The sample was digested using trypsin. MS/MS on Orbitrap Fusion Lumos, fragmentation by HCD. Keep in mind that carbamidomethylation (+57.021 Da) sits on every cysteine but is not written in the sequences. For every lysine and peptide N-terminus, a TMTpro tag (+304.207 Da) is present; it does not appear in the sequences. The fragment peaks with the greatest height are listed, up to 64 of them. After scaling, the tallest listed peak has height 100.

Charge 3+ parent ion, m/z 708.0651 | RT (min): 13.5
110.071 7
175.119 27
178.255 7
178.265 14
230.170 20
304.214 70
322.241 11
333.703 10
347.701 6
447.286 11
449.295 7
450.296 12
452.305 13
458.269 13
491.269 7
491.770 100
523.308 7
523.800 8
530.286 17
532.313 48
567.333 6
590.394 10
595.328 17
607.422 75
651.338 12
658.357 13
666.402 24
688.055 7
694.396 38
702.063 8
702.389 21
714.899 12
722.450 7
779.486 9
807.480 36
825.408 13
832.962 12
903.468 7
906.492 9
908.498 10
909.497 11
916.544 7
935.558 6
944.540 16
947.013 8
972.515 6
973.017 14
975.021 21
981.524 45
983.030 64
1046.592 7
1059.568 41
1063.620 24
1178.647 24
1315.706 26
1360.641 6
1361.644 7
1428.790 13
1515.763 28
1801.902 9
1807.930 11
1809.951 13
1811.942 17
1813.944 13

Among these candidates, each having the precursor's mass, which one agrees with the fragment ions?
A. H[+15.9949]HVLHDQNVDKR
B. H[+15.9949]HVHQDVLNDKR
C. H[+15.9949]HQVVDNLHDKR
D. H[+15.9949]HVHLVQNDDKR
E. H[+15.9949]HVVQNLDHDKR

A: H[+15.9949]HVLHDQNVDKR. Matched fragment ions of the b and y series: 23 for A, 12 for B, 8 for C, 14 for D and 12 for E.

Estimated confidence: very likely, 90%
Labelled peaks: 110.071 (Imm-H), 175.119 (y(1)), 304.214 (y(2)^2+), 347.701 (b(3)^2+), 458.269 (b(1)), 523.308 (y(6)-H2O^2+), 523.800 (y(6)-NH3^2+), 530.286 (b(6)^2+), 532.313 (y(6)^2+), 567.333 (a(2)), 590.394 (y(2)-NH3), 595.328 (b(2)), 607.422 (y(2)), 651.338 (b(8)^2+), 658.357 (y(8)^2+), 666.402 (a(3)), 694.396 (b(3)), 702.063 (parent-H2O^3+), 702.389 (parent-NH3^3+), 714.899 (y(9)^2+), 722.450 (y(3)), 779.486 (a(4)), 807.480 (b(4)), 832.962 (y(11)^2+), 916.544 (a(5)), 935.558 (y(5)), 944.540 (b(5)), 1046.592 (y(6)-NH3), 1059.568 (b(6)), 1063.620 (y(6)), 1178.647 (y(7)), 1315.706 (y(8)), 1428.790 (y(9)), 1515.763 (b(10))